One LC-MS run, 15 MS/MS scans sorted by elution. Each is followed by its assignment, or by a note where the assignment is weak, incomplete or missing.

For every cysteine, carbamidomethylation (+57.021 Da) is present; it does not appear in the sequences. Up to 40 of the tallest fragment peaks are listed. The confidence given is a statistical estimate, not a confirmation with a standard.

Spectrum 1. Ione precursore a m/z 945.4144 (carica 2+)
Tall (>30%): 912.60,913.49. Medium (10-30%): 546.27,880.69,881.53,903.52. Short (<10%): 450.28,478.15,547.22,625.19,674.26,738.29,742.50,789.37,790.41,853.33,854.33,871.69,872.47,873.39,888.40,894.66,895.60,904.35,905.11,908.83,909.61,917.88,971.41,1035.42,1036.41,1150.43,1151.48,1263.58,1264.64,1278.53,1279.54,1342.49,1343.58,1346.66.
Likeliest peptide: QQTHMLDVM(+15.99)Q(+0.98)DHFSR - 0.35
Measured neutral mass: 1888.814 Da
Annotated peaks: y4+ at 546.27, y10+ at 1264.64, b7+ at 854.33, b4-NH3+ at 478.15, y4+ iso1 at 547.22

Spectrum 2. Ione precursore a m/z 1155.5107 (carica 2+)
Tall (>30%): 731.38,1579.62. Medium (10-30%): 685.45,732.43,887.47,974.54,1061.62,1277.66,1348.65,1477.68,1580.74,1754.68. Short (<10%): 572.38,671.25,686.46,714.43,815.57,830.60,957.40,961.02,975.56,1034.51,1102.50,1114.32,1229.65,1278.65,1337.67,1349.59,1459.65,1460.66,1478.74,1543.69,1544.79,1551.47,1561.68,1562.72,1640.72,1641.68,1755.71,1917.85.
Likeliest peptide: KYTYNYEAESSSGVPGTADS(+27.99)R - 0.60 / KYTYNYEAESSSGVPGT(+27.99)ADSR - 0.20
Too few site-determining ions to place the modification firmly.
Measured neutral mass: 2309.007 Da
Annotated peaks (best match): y7+ at 731.38, y9+ at 887.47, y10+ at 974.54, y11+ at 1061.62, y13+ at 1277.66, y14+ at 1348.65, y15+ at 1477.68, y16+ at 1640.72, y17+ at 1754.68, y18+ at 1917.85, b14+ at 1579.62, y7-NH3+ at 714.43, y10-NH3+ at 957.40, y15-H2O+ at 1459.65, b6-H2O+ at 815.57, b14-H2O+ at 1561.68, b14-NH3+ at 1562.72, y7+ iso1 at 732.43, y10+ iso1 at 975.56, y13+ iso1 at 1278.65, y14+ iso1 at 1349.59, y15+ iso1 at 1478.74, b14+ iso1 at 1580.74, y16+ iso1 at 1641.68, y17+ iso1 at 1755.71

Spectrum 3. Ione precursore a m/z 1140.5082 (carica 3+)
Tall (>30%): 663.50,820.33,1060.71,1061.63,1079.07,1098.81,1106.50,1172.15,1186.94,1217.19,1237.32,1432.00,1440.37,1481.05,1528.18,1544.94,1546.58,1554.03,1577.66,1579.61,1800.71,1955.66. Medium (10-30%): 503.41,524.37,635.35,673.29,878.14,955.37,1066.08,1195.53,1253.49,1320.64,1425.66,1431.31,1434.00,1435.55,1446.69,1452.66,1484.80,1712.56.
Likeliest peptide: ANKQVCTDINECETGQHNCVPNSVCINTR isolated at M+1 - 0.35 / ANKQVCTDINECETGQHNCVPN(+0.98)SVCINTR - 0.10 / ANKQVCTDIN(+0.98)ECETGQHNCVPNSVCINTR - 0.10
Measured neutral mass: 3418.503 Da (M+1 peak)
Annotated peaks (best match): y4+ at 503.41, y5+ at 663.50, y9+ at 1060.71, y15++ at 878.14, b5-NH3+ at 524.37, a6+ at 673.29, y9+ iso1 at 1061.63

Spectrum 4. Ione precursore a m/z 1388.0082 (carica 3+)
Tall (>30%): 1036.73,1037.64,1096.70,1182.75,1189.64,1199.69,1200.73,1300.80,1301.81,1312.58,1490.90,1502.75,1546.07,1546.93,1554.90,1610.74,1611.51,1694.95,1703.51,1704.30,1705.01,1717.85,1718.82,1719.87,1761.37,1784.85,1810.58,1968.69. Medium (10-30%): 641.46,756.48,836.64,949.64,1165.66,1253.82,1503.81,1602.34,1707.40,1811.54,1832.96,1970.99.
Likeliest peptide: VQWKVDNALQSGNSQESVTEQ(+0.98)DSKDSTYSLSSTLTLSK - 0.70 / VQWKVDNALQSGN(+0.98)SQESVTEQDSKDSTYSLSSTLTLSK - 0.05 / VQWKVDNALQSGNSQ(+0.98)ESVTEQDSKDSTYSLSSTLTLSK - 0.05
Too few site-determining ions to place the modification firmly.
Measured neutral mass: 4161.003 Da
Annotated peaks (best match): y9+ at 949.64, y11+ at 1199.69, y12+ at 1300.80, y14+ at 1502.75, y16+ at 1717.85, y17+ at 1832.96, y20++ at 1096.70, y22++ at 1189.64, y23++ at 1253.82, y28++ at 1490.90, y29++ at 1554.90, y32++ at 1704.30, y33++ at 1761.37, y36+++ at 1312.58, b5+ at 641.46, b6+ at 756.48, b10+ at 1182.75, b16+ at 1784.85, b18+ at 1970.99, b31++ at 1707.40, y30-H2O++ at 1602.34, y8+ or y23+++ at 836.64, y10+ or b19++ at 1036.73, b21++ or b10-NH3+ at 1165.66, y11+ iso1 at 1200.73, y12+ iso1 at 1301.81, y14+ iso1 at 1503.81, y16+ iso1 at 1718.82

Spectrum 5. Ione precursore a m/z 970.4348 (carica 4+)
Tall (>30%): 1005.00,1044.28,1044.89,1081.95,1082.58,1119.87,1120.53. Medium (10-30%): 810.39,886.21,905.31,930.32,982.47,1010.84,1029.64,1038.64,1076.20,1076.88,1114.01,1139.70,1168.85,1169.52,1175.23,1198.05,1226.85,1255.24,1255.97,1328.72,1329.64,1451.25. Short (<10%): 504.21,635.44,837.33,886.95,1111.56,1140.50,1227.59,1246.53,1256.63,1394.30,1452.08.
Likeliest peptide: LSSSFIITQNMFCAGYDTKQEDACQGDSGGPHVTR isolated at M+1 - 0.60 / LSSSFIITQN(+0.98)MFCAGYDTKQEDACQGDSGGPHVTR - 0.10 / LSSSFIITQ(+0.98)NMFCAGYDTKQEDACQGDSGGPHVTR - 0.10
Measured neutral mass: 3877.710 Da (M+1 peak)
Annotated peaks (best match): y8+ at 810.39, y10+ at 982.47, y19++ at 1029.64, y21++ at 1139.70, y22++ at 1175.23, y23++ at 1255.24, y23+++ at 837.33, y24++ at 1328.72, y24+++ at 886.21, y25++ at 1394.30, y26++ at 1451.25, y28+++ at 1044.28, y29+++ at 1081.95, y30+++ at 1119.87, y33+++ at 1226.85, b6+ at 635.44, b5-H2O+ at 504.21, y31+++ or b32+++ at 1168.85

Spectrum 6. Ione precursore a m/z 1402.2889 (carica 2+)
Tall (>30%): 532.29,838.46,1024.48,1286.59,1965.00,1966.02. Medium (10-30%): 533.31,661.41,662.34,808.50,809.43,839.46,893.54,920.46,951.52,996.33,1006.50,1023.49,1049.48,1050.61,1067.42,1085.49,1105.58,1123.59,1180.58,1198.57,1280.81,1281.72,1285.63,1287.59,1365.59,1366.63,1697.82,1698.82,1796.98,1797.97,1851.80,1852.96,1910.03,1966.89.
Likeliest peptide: LLSGGNTLHLVSTTKTEVIPPLIENR isolated at M+1 - 0.90
Elemental formula: C124H212N34O39 | Measured neutral mass: 2802.563 Da (M+1 peak)
Annotated peaks: y7+ at 838.46, y8+ at 951.52, y9+ at 1050.61, y11+ at 1280.81, y15+ at 1697.82, y16+ at 1796.98, y17+ at 1910.03, y18++ at 1024.48, b9+ at 893.54, b10+ at 1006.50, b11+ at 1105.58, b19+ at 1965.00, y7+ iso1 at 839.46, y11+ iso1 at 1281.72, y15+ iso1 at 1698.82, y16+ iso1 at 1797.97, b19+ iso1 at 1966.02

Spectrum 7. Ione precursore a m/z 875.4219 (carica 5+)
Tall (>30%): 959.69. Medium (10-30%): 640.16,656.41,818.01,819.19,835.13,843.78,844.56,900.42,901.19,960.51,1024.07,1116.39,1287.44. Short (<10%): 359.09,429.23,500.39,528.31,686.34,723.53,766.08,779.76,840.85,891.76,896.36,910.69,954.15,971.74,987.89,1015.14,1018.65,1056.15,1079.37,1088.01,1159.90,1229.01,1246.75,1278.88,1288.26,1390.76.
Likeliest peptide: TPFVTHPGYDTGN(+0.98)GIQLPGTSGQQ(+0.98)PSVGQQMIFEEHGFRR - 0.40 / TPFVTHPGYDTGN(+0.98)GIQLPGTSGQQPSVGQQ(+0.98)MIFEEHGFRR - 0.10 / TPFVTHPGYDTGN(+0.98)GIQLPGTSGQQPSVGQ(+0.98)QMIFEEHGFRR - 0.10 / TPFVTHPGYDTGN(+0.98)GIQLPGTSGQ(+0.98)QPSVGQQMIFEEHGFRR - 0.05
Too few site-determining ions to place the modification firmly.
Measured neutral mass: 4372.073 Da
Annotated peaks (best match): y13++ at 818.01, y16++ at 959.69, y17++ at 1024.07, y18++ at 1088.01, y19++ at 1116.39, y23++ at 1287.44, b14++ at 723.53, b15++ at 779.76, b16++ at 843.78, b17++ at 900.42, y23-H2O++ at 1278.88, b5-H2O+ at 528.31, b16-H2O++ at 835.13

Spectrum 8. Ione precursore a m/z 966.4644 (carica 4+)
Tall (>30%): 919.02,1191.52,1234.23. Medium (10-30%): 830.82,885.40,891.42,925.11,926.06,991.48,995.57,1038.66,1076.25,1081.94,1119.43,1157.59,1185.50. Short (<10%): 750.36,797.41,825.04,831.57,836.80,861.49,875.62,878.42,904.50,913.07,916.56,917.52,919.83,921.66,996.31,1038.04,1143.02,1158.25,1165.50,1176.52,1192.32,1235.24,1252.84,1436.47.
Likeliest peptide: TPGIWLLHCHVTDHIHAGMETTYTVLQNEDTKSG isolated at M+1 - 0.90
Elemental formula: C168H257N47O54S2 | Measured neutral mass: 3861.828 Da (M+1 peak)
Annotated peaks: y7+ at 750.36, y8+ at 878.42, y9+ at 991.48, y11+ at 1191.52, y30+++ at 1165.50, b24+++ at 925.11, b25++ at 1436.47, b28+++ at 1076.25, b29+++ at 1119.43, b32+++ at 1234.23, b24-H2O+++ at 919.02, b23+++ or b15++ at 891.42, y21-H2O++ or b30+++ at 1157.59, y11+ iso1 at 1192.32

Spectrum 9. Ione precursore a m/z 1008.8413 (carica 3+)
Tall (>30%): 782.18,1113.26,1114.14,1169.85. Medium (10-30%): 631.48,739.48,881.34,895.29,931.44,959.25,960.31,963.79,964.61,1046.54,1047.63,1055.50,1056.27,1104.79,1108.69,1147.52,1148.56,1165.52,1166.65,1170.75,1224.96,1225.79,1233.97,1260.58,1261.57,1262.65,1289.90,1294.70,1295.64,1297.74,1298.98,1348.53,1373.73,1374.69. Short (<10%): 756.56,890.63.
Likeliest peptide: SELTQQLN(+0.98)ALFQDKLGEVNTYAGDLQK - 0.45 / SELTQQLNALFQ(+0.98)DKLGEVNTYAGDLQK - 0.35 / SELTQQLNALFQDKLGEVN(+0.98)TYAGDLQK - 0.10
Too few site-determining ions to place the modification firmly.
Measured neutral mass: 3023.502 Da
Annotated peaks (best match): y6+ at 631.48, y8+ at 895.29, y10+ at 1108.69, y12+ at 1294.70, y17++ at 963.79, y19++ at 1055.50, y20++ at 1113.26, y21++ at 1169.85, y22++ at 1233.97, y23++ at 1297.74, y24++ at 1348.53, b12+ at 1374.69, b17++ at 959.25, b23++ at 1261.57, y12+ iso1 at 1295.64

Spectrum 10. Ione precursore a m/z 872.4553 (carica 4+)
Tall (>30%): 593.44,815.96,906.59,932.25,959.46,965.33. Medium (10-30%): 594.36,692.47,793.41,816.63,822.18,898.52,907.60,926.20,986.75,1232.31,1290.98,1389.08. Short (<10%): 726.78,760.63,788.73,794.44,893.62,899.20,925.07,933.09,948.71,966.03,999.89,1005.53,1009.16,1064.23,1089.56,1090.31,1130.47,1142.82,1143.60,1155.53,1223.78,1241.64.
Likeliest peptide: LFGEVTSPLFPKPYPNNFETTTVITVPTGYR isolated at M+1 - 0.20 / LFGEVTSPLFPKPYPNN(+0.98)FETTTVITVPTGYR - 0.15 / LFGEVTSPLFPKPYPN(+0.98)NFETTTVITVPTGYR - 0.15
Measured neutral mass: 3485.792 Da (M+1 peak)
Annotated peaks (best match): y5+ at 593.44, y6+ at 692.47, y7+ at 793.41, y8+ at 906.59, y9+ at 1005.53, b23++ at 1290.98, b22-H2O++ at 1232.31, b25-H2O++ at 1389.08, y5+ iso1 at 594.36, y7+ iso1 at 794.44, y8+ iso1 at 907.60

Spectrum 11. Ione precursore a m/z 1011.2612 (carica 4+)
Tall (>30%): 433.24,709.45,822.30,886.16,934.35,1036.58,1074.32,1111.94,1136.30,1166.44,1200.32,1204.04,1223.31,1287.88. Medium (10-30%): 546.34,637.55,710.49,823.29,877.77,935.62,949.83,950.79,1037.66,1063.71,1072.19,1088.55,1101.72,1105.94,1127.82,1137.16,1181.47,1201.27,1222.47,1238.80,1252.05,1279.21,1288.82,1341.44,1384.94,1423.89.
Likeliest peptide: SSQSLLHSN(+0.98)GYNYLDWYLQKPGQSPQLLIYLGSNR isolated at M+1 - 0.70 / SSQSLLHSN(+0.98)GYN(+0.98)YLDWYLQKPGQSPQLLIYLGSNR - 0.05
Measured neutral mass: 4041.016 Da (M+1 peak)
Annotated peaks (best match): y4+ at 433.24, y5+ at 546.34, y6+ at 709.45, y8+ at 935.62, y11++ at 637.55, y16++ at 886.16, y19++ at 1088.55, y20++ at 1181.47, y21++ at 1238.80, b16++ at 934.35, b18++ at 1072.19, b19++ at 1136.30, b20++ at 1200.32, b23++ at 1341.44, b24++ at 1384.94, b27+++ at 1036.58, b28+++ at 1074.32, b29+++ at 1111.94, b31+++ at 1204.04, b33+++ at 1252.05, y6+ iso1 at 710.49

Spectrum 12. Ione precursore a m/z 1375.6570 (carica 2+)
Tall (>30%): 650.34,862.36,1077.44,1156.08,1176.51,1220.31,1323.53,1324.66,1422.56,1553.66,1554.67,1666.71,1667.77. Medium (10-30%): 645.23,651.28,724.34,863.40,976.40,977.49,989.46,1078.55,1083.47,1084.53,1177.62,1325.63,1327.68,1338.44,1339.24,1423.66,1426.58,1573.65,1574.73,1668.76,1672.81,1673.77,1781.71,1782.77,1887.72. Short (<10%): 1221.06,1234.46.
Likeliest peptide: YFKPGMPFDLMVFVTNPDGSPAYR isolated at M+1 - 0.75 / YFKPGMPFDLMVFVTN(+0.98)PDGSPAYR - 0.05
A deamidated peptide is hard to tell from a heavier isotope of the unmodified one.
Measured neutral mass: 2749.299 Da (M+1 peak)
Annotated peaks (best match): y6+ at 650.34, y8+ at 862.36, y9+ at 976.40, y10+ at 1077.44, y11+ at 1176.51, y12+ at 1323.53, y13+ at 1422.56, y14+ at 1553.66, y15+ at 1666.71, y16+ at 1781.71, y21++ at 1156.08, y22++ at 1220.31, b6+ at 724.34, b9+ at 1083.47, b11+ at 1327.68, b12+ at 1426.58, b13+ at 1573.65, b14+ at 1672.81, b16+ at 1887.72, y6+ iso1 at 651.28, y8+ iso1 at 863.40, y9+ iso1 at 977.49, y10+ iso1 at 1078.55, b9+ iso1 at 1084.53, y11+ iso1 at 1177.62, y12+ iso1 at 1324.66, y13+ iso1 at 1423.66, y14+ iso1 at 1554.67, b13+ iso1 at 1574.73, y15+ iso1 at 1667.77, b14+ iso1 at 1673.77

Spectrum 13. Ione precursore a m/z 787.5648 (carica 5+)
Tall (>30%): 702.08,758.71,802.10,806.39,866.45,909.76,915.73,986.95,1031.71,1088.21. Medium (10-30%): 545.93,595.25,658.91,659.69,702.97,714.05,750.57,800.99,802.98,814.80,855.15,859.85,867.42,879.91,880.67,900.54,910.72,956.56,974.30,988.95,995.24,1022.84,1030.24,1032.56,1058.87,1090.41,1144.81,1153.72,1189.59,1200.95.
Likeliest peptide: VKDM(+15.99)ENLEDVFYQMIDESQSLSLCGMVWEHRK isolated at M+1 - 0.35 / VKDM(+15.99)ENLEDVFYQMIDESQ(+0.98)SLSLCGMVWEHRK - 0.30 / VKDM(+15.99)ENLEDVFYQ(+0.98)MIDESQSLSLCGMVWEHRK - 0.15
Measured neutral mass: 3932.788 Da (M+1 peak)
Annotated peaks (best match): y11++ at 702.08, y12++ at 758.71, y13++ at 802.10, y16++ at 974.30, y17++ at 1031.71, y18++ at 1088.21, y19++ at 1153.72, y22+++ at 915.73, y24+++ at 986.95, b9+ at 1090.41, b9++ at 545.93, b10+ at 1189.59, b10++ at 595.25, b12++ at 750.57, b14++ at 879.91, b17++ at 1058.87, y15++ or y22-H2O+++ at 909.76

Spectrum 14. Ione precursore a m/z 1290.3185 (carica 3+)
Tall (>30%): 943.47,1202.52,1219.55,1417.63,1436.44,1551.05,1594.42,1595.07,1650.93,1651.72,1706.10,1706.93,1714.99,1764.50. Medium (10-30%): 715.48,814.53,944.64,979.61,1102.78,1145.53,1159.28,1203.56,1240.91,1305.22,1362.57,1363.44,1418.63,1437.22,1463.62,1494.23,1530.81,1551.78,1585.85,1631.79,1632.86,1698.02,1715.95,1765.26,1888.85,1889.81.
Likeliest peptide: LVKVQLSNDFDEYIMAIEQTIKSGSDEVQVGQQR isolated at M+1 - 0.85
Elemental formula: C167H271N45O58S | Measured neutral mass: 3867.934 Da (M+1 peak)
Annotated peaks: y6+ at 715.48, y7+ at 814.53, y8+ at 943.47, y10+ at 1145.53, y11+ at 1202.52, y13+ at 1417.63, y14+ at 1530.81, y15+ at 1631.79, y17+ at 1888.85, y20++ at 1102.78, y21++ at 1159.28, y22++ at 1240.91, y23++ at 1305.22, y25++ at 1436.44, y27++ at 1551.05, y28++ at 1594.42, y29++ at 1650.93, y30++ at 1714.99, y31++ at 1764.50, y32+++ at 1219.55, b13+ at 1551.78, b26++ at 1463.62, b9-H2O+ at 979.61, y24++ or b24++ at 1362.57, y8+ iso1 at 944.64, y11+ iso1 at 1203.56, y13+ iso1 at 1418.63, y15+ iso1 at 1632.86, y17+ iso1 at 1889.81

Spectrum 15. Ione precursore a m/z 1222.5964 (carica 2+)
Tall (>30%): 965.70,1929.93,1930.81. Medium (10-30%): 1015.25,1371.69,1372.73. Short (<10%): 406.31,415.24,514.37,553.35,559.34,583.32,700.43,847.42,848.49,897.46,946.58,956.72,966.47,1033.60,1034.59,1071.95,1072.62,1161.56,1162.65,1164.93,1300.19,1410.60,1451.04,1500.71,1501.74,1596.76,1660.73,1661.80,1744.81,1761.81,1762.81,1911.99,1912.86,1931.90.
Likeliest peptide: ESLALQGTHEKDTEGEELDVSR isolated at M+1 - 0.30
Measured neutral mass: 2443.178 Da (M+1 peak)
Annotated peaks: y7+ at 847.42, y9+ at 1033.60, y15+ at 1744.81, y17+ at 1929.93, y17++ at 965.70, b5+ at 514.37, b13+ at 1410.60, b15+ at 1596.76, y6-H2O+ at 700.43, y17-H2O+ at 1911.99, y17-H2O++ at 956.72, y7+ iso1 at 848.49, y9+ iso1 at 1034.59, y17+ iso1 at 1930.81

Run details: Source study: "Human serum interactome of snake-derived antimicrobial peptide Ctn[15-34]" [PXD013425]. Sampled organism(s): Homo sapiens. Affinity-purified serum proteins reduced (DTT), alkylated (iodoacetamide), trypsin-digested in solution, desalted on UltraMicroSpin columns, analysed by LC-MS/MS on an LTQ-Orbitrap Velos Pro. Proteins were subjected to digestion with trypsin. MS/MS on LTQ Orbitrap Velos, fragmentation by CID. Fragment masses are of low resolution, good to about 0.5 m/z.